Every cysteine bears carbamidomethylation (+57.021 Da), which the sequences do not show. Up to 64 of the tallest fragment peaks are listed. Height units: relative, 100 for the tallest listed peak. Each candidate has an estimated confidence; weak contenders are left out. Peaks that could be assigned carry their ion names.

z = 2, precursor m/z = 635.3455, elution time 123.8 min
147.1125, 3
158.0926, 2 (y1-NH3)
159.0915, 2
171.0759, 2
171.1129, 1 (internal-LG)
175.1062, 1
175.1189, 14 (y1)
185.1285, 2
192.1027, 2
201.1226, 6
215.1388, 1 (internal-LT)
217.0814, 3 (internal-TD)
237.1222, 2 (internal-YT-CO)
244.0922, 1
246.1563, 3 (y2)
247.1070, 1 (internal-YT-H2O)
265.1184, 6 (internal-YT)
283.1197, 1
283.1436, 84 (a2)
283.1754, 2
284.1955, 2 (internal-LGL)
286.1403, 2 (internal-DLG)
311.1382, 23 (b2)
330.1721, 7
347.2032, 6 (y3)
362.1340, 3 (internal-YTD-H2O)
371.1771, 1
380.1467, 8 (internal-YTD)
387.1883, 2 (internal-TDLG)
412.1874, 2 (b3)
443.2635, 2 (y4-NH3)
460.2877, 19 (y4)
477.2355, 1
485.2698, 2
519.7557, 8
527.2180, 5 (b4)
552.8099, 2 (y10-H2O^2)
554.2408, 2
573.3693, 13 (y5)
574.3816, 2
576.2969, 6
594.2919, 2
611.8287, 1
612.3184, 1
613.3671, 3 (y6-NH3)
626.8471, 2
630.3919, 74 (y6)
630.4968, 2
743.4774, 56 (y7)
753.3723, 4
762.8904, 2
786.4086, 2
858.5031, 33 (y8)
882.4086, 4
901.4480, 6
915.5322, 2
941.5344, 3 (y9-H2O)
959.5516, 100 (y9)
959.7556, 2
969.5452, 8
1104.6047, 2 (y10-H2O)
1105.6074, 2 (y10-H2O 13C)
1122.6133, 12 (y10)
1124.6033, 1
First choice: FYTDLGLLTAR
Assignment confidence: very strong, 99%
Modifications: none; Formula: C59H92N14O17; Bonds covered: 10 of 10; Protein match: Polyphosphate kinase (ppk, A0A1Z3NAR5); Residues: 491-501; Order taken from the database: none

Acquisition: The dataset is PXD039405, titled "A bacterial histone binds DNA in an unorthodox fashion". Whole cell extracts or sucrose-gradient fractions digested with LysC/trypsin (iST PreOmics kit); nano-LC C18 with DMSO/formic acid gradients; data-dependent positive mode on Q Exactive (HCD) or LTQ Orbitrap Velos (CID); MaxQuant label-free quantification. Recorded for this sample: organism: Bdellovibrio bacteriovorus; material: cells; extract: whole cell extract; method: Q Exactive, HCD, 120 min gradient. Enzyme: trypsin. Fragmentation by HCD.